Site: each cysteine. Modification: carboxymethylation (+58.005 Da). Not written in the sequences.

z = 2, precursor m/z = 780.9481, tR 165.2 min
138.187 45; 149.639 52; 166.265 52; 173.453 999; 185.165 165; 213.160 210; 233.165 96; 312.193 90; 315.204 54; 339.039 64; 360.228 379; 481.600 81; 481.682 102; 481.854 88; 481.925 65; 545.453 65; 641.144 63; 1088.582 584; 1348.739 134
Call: IVFIPLLMLCNVK - very likely
Mods: only the fixed ones
Backbone bonds with an ion: 3 of 12
Protein: Equilibrative nucleoside transporter 1 (Slc29a1, Q9JIM1)
Position in protein: 369-381
Taxon: Mus musculus
Measured neutral mass: 1559.882 Da
Stretches of unproven order: I1-V2, P5-K13
Fragment matches: 1088.582 -> y9, 1348.739 -> y11, 213.160 -> b2, 360.228 -> b3, 185.165 -> a2

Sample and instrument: Origin (species): Mus musculus. Proteins were proteolysed with trypsin. Measured on Orbitrap Fusion.